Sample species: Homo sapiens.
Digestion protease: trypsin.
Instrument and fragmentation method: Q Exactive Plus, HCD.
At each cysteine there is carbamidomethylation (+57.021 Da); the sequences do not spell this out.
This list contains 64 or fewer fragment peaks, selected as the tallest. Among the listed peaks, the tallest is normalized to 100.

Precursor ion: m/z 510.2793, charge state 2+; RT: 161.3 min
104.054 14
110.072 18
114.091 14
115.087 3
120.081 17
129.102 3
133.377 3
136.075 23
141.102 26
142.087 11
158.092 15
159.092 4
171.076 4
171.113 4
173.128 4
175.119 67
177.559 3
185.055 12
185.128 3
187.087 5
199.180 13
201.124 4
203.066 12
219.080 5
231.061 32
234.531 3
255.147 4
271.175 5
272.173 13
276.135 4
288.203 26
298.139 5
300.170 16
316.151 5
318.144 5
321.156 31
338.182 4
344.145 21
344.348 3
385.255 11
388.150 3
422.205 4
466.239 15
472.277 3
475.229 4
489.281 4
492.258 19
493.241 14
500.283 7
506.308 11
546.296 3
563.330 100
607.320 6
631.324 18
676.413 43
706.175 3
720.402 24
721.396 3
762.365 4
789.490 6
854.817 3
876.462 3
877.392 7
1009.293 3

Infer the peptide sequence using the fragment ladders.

Precursor: m/z 510.2793; charge: 2+; neutral mass: 1018.544 Da.

y series from the C-terminal end, starting value H2O + H+ (19.018):
y1 175.119: +156.101 = R
y2 288.203: +113.084 = L/I
y4 506.308: +218.105 = possibly A + F (order not shown)
y5 563.330: +57.022 = G
y6 676.413: +113.083 = L/I
y7 789.490: +113.077 = L/I
Delta (MH+ - last y): 230.06 = tentatively D + D

Series: b; read from: N-terminus; start: a proton (1.007):
b2 231.061: +230.054 = tentatively D + D
b3 344.145: +113.084 = L/I

These steps get as far as <gap 230.054>LLG<gap 218.105>LR, leaving the gaps open. Each L may be isoleucine.

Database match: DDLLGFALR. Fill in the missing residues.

DD weighs 230.054, for the gap of 230.054.
FA weighs 218.106, for the gap of 218.105.
Whole peptide: calculated 1018.545 Da, measured 1018.544.

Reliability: 0.99
Interpreted peaks: 175.119 = y1+ | 288.203 = y2+ | 506.308 = y4+ | 563.330 = y5+ | 676.413 = y6+ | 789.490 = y7+ | 231.061 = b2+ | 344.145 = b3+ | 158.092 = y1-NH3+ | 271.175 = y2-NH3+ | 489.281 = y4-NH3+ | 203.066 = a2+ | 316.151 = a3+ | 171.113 = internal LG | 185.128 = internal AL | 276.135 = internal GFA | 120.081 = Imm-F